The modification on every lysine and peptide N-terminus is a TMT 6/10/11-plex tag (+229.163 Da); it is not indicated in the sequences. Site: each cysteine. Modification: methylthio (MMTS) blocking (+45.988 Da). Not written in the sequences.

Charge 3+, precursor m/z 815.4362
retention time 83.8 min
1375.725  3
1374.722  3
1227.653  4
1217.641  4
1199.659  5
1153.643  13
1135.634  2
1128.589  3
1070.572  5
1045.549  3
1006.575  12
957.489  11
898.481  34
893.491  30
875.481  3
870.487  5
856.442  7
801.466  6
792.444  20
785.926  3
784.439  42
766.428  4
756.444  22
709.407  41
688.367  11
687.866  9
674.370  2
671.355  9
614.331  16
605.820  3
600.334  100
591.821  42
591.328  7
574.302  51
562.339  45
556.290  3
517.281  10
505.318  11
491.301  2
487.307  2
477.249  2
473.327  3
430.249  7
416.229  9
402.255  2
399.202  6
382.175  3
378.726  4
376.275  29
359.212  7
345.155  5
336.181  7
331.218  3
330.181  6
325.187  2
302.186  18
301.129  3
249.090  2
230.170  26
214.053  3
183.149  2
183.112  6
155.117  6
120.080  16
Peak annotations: {"imm(F)": 120.080, "internal-T[Dehydrated]V-CO": 155.117, "internal-T[Dehydrated]V": 183.112, "whole tag": 230.170, "internal-TM[Oxidation]": 249.090, "internal-PIN": 325.187, "internal-FT[Dehydrated]V": 330.181, "a1": 331.218, "internal-NFT[Dehydrated]": 345.155, "b1": 359.212, "y1": 376.275, "a2": 402.255, "b2": 430.249, "internal-FT[Dehydrated]VF": 477.249, "y2-H2O": 487.307, "y2": 505.318, "b3": 517.281, "b4-H2O": 556.290, "y3": 562.339, "b4": 574.302, "b5": 671.355, "y4": 709.407, "a6": 756.444, "b6-H2O": 766.428, "b6": 784.439, "y5-CH4SO": 792.444, "y5": 856.442, "a7": 870.487, "y6-CH4SO": 893.491, "b7": 898.481, "y6": 957.489, "y7-CH4SO": 1006.575, "b8": 1045.549, "y7": 1070.572, "b9": 1128.589, "y8-CH4SO": 1153.643, "a10": 1199.659, "y8": 1217.641, "b10": 1227.653, "b11": 1374.722, "b11 M+1": 1375.725}
Sequences that fit:
1. EASGPINFT[Dehydrated]VFLTM[Oxidation]FGEK (90%)
Calculated mass: 2443.2863 Da
Mass error: +0.2 ppm
Intensity explained: 66%
Measured neutral mass: 2443.287 Da

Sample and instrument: The sample under study is from Mus musculus. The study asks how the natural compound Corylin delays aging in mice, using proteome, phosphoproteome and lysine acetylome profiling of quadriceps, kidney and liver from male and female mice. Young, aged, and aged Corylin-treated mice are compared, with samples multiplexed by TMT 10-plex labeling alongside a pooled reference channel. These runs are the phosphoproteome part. Conditions of this sample: strain: C57BL/6J; material: quadriceps muscle; extract: TiO2 phosphopeptide enrichment (acetyl-lysine flow-through); sex: female; mixed groups: young, aged, aged + Corylin, pooled reference. Digested with trypsin. Instrument of acquisition: Orbitrap Fusion Lumos.